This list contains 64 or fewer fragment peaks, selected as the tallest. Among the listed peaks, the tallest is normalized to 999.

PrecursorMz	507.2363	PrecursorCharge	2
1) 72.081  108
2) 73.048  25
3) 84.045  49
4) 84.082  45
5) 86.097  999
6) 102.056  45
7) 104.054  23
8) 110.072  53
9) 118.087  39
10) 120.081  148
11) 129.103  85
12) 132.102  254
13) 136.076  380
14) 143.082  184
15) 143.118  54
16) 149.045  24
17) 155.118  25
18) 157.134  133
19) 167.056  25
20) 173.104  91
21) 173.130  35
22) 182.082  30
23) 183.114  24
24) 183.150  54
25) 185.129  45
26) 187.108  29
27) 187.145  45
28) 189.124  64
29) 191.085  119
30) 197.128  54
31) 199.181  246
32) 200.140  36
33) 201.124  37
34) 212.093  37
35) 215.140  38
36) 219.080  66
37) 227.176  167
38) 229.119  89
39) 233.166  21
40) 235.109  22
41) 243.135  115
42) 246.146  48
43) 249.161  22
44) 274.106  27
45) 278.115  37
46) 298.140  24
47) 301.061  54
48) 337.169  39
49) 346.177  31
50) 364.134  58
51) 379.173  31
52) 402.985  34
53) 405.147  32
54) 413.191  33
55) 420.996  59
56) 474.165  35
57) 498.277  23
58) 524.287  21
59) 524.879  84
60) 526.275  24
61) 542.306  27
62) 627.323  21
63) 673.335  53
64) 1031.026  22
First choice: SMADSLYNI
Probability: 0.95
Mods: none
Calculated monoisotopic mass: 1012.4535 Da
Error: +4.4 ppm
Share of listed intensity explained: 44%
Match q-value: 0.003
Source protein: Calmodulin-regulated spectrin-associated protein 1 (CAMSAP1, Q5T5Y3)
Protein positions: 278-286
Organism: Homo sapiens
Ions assigned:
132.10,y1
246.15,y2
219.08,b2
405.15,b4
229.12,y2-NH3
474.17,b5-H2O
191.09,a2
173.13,int(SL-CO)
183.11,int(SL-H2O)
201.12,int(SL)
274.11,int(ADS)
278.12,int(YN)
86.10,Imm-L/I
104.05,Imm-M
136.08,Imm-Y

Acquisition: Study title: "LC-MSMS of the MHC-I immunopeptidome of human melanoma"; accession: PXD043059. The sample was obtained from Homo sapiens. The workflow contained no protease digestion step. The spectra were recorded on orbitrap.